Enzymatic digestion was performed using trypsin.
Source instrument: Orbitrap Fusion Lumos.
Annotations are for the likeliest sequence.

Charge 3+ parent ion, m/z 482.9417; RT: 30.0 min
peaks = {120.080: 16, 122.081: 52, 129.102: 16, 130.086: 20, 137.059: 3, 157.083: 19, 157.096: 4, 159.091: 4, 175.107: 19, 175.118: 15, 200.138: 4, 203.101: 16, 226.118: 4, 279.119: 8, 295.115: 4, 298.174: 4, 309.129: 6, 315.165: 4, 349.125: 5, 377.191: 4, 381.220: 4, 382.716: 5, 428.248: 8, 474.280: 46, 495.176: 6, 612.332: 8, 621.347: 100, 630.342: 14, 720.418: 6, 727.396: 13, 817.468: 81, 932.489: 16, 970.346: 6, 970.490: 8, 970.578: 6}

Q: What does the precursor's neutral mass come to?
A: M = (m/z − 1.00728) × 3 = 1445.803 Da.

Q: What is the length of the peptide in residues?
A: Residue count: 12.

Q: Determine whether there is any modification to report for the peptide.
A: None to report.

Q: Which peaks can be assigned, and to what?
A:
y_1 175.118
y_3 474.280
y_4 621.347
y_5 720.418
y_6 817.468
y_7 932.489
b_2 203.101
b_6 630.342
b_7 727.396
b_3-H2O 298.174
b_6-H2O 612.332
a_2 175.107
int(AK) 200.138
int(AKD) 315.165
int(IAKD) 428.248
Imm-F 120.080
Imm-W 159.091

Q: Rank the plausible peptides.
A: {"TTIAKDPVFWLR": "99%"}